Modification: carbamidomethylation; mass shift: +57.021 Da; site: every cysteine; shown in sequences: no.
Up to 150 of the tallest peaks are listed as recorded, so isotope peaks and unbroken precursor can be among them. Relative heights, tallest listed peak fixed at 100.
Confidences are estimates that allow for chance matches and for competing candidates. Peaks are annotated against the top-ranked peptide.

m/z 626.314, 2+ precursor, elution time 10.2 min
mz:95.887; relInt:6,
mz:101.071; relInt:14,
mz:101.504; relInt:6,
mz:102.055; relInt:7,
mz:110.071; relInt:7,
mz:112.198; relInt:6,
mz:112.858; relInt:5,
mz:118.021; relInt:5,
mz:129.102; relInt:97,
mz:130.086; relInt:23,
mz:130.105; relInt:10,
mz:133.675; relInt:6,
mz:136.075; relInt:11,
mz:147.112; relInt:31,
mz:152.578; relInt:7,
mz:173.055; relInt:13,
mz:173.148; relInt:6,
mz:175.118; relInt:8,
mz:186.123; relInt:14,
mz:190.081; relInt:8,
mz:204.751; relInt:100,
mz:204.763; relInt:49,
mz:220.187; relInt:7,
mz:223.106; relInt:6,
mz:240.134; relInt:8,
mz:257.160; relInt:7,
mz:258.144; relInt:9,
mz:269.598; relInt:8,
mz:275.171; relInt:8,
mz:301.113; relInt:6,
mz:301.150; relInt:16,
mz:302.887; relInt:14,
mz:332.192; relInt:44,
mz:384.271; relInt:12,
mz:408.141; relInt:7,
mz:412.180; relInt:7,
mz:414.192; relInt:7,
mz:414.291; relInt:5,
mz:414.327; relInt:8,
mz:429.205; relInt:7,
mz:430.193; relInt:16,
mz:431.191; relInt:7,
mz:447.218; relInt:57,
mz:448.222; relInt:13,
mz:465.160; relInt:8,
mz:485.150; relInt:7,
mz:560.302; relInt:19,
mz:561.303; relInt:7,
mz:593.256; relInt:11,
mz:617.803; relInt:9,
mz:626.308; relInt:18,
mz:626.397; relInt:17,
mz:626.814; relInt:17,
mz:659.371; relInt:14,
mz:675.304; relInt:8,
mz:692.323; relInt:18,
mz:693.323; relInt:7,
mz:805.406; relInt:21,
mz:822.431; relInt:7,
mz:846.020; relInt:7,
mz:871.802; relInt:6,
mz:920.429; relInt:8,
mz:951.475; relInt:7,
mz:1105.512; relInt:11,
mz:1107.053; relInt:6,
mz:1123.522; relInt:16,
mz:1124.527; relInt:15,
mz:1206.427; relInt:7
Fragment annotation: 101.071 imm. Q; 102.055 imm. E; 129.102 y1-H2O; 130.086 y1-NH3; 130.105 y1-H2O M+1; 136.075 imm. Y; 147.112 y1; 173.055 int(GD); 186.123 b2; 257.160 y2-H2O; 258.144 y2-NH3; 275.171 y2; 301.113 int(N(deam)GQ); 301.150 b3; 332.192 y3; 408.141 int(DEY); 412.180 b4-H2O; 429.205 y4-H2O; 430.193 b4; 447.218 y4; 448.222 y4 M+1; 465.160 int(GDEY); 560.302 y5; 561.303 y5 M+1; 593.256 b5; 617.803 parent-NH3^2; 626.308 parent^2; 626.814 parent^2 M+1; 659.371 y6; 692.323 b6; 693.323 b6 M+1; 805.406 b7; 822.431 y7; 920.429 b8; 951.475 y8; 1105.512 b10; 1123.522 y10; 1124.527 y10 M+1
Proposed peptide: KGDEYVIN(deam)GQK
Match probability: 0.99
PTMs: deamidation on N8; Molecular formula: C54H86N14O20; Monoisotopic mass: 1250.6143 Da; Backbone bonds with an ion: 10 of 10; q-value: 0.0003; Protein match: Medium-chain specific acyl-CoA dehydrogenase, mitochondrial (Acadm, P45952); Precursor neutral mass: 1250.613 Da

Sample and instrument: Organism: Mus musculus. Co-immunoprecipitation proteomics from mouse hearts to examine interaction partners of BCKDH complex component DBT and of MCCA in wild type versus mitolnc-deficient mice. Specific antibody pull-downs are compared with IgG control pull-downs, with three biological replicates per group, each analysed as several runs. Sample details: genotype: wild type; treatment: IgG control pull-down. Digestion protease: trypsin. Instrument: Q Exactive (fragmentation by HCD).